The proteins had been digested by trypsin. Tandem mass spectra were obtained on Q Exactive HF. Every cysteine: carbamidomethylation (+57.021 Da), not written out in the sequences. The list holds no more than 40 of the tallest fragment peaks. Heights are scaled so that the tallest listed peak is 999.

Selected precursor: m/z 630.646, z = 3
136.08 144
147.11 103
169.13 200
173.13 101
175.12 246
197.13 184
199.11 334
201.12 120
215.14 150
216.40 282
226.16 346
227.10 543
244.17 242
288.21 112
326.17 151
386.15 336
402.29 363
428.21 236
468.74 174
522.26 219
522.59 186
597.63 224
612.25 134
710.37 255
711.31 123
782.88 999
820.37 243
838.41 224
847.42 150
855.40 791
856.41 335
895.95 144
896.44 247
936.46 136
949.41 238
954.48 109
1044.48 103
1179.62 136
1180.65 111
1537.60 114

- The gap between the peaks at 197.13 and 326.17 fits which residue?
  The gap equals 129.04 and corresponds to glutamate (E), which has a residue mass of 129.04.

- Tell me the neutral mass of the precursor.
  1888.916 Da, i.e. (m/z − 1.00728) × 3.

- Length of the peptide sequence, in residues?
  16 residues in total.

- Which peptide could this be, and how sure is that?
  VPEPCQPKVPEPCQPK (0.99)

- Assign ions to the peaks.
  782.88,y13++
855.40,y7+
227.10,internal PE
226.16,y2-H2O+
199.11,internal PE-CO
710.37,internal PCQPKV
896.44,y15++ 13C
244.17,y2+
428.21,y7++
597.63,y15+++
838.41,y14-H2O++
169.13,a2+
197.13,b2+
468.74,b8++
326.17,b3+
847.42,y14++
895.95,y15++
936.46,b8+
1179.62,y10+
711.31,b6+
954.48,y8+
147.11,y1+